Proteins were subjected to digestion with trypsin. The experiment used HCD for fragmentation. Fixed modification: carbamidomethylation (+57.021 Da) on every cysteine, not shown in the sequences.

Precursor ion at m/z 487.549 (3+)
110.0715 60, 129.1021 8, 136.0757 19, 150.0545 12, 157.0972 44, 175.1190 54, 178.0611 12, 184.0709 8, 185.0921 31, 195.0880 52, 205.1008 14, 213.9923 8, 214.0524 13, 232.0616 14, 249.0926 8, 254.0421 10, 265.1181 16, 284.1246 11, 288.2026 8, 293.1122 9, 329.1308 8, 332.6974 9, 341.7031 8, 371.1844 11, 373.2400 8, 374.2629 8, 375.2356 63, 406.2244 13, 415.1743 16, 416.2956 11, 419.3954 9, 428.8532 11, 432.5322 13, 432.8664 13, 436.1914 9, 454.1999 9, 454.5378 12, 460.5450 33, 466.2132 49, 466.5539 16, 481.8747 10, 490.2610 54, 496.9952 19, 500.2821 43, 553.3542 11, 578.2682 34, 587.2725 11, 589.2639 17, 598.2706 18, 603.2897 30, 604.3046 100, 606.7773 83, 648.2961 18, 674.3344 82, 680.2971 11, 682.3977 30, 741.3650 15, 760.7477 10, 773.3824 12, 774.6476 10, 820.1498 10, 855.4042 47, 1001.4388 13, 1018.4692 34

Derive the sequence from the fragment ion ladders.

Precursor record: m/z 487.549 | charge 3+ | neutral mass 1459.625 Da.

With water plus a proton (19.018) as the starting point, the y ladder from the C-terminus reads:
y1 175.1190: +156.1012 = R
y2 288.2026: +113.0836 = L/I
y3 375.2356: +87.0330 = S
y4 490.2610: +115.0254 = D
y5 604.3046: +114.0436 = N
y6 741.3650: +137.0604 = H
y7 855.4042: +114.0392 = N
y8 1018.4692: +163.0650 = Y
Difference between MH+ and the last y ion: 442.16 = residues left unassigned

Partial sequence: [442.16 Da]YNHNDSLR. L = Leu or Ile.

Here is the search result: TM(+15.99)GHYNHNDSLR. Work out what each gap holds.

442.16 = TM(+15.99)GH (calculated 442.163)
Peptide mass: 1459.626 Da (calculated).

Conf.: firm, 99%
Fragment annotation: {"110.0715": "imm. H", "136.0757": "imm. Y", "175.1190": "y1", "185.0921": "b2-64", "195.0880": "internal-GH", "249.0926": "b2", "288.2026": "y2", "371.1844": "y6^2+", "375.2356": "y3", "415.1743": "internal-HYN", "466.2132": "precursor-64^3+", "481.8747": "precursor-17^3+", "490.2610": "y4", "578.2682": "y9^2+", "587.2725": "y5-17", "598.2706": "y10-17^2+", "604.3046": "y5", "606.7773": "y10^2+", "648.2961": "y11-64^2+", "680.2971": "y11^2+", "741.3650": "y6", "855.4042": "y7", "1001.4388": "y8-17", "1018.4692": "y8"}